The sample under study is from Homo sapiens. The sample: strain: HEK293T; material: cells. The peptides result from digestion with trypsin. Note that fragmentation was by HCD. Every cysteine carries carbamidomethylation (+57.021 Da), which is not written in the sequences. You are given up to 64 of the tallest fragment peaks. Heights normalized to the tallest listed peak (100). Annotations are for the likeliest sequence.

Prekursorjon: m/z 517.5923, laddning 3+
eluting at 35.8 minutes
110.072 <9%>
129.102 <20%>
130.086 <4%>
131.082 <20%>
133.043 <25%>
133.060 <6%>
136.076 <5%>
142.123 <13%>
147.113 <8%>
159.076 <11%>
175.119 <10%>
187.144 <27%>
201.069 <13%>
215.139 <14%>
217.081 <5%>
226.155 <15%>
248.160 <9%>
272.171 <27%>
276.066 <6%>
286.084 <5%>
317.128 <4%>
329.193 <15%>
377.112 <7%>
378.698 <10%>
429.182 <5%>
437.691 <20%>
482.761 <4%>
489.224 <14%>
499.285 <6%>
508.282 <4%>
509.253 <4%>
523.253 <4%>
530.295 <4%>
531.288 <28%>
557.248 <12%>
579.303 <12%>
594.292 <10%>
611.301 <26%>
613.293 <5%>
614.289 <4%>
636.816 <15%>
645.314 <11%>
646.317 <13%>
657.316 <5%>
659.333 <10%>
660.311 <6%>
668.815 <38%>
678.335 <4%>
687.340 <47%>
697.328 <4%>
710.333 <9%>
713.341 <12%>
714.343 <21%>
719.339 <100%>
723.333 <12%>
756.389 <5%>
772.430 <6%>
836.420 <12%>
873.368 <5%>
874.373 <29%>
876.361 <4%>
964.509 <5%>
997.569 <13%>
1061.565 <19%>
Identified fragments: 147.113 = y1 | 248.160 = y2 | 523.253 = y4 | 594.292 = y5 | 723.333 = y6 | 836.420 = y7 | 964.509 = y8 | 482.761 = y8 2+ | 1061.565 = y9 | 531.288 = y9 2+ | 611.301 = y10 2+ | 668.815 = y11 2+ | 719.339 = y12 2+ | 215.139 = b2 | 129.102 = y1-H2O | 130.086 = y1-NH3 | 530.295 = y5-CH4SO | 659.333 = y6-CH4SO | 997.569 = y9-CH4SO | 499.285 = y9-CH4SO 2+ | 579.303 = y10-CH4SO 2+ | 636.816 = y11-CH4SO 2+ | 687.340 = y12-CH4SO 2+ | 710.333 = y12-H2O 2+ | 697.328 = b6-H2O | 187.144 = a2 | 377.112 = internal TDC | 133.043 = imm. C(cam)
Top hit: ITDCPKLEAM[Oxidation]QTK - 99%
Mods: oxidation on M10 | Elemental formula: C64H111N17O23S2 | Calculated mass: 1549.7480 Da | Error: +4.5 ppm | Explained intensity: 57% | Bond coverage: 11 of 12 | Taxon: Homo sapiens | Observed mass: 1549.755 Da | Residues the ladder does not order: M10-Q11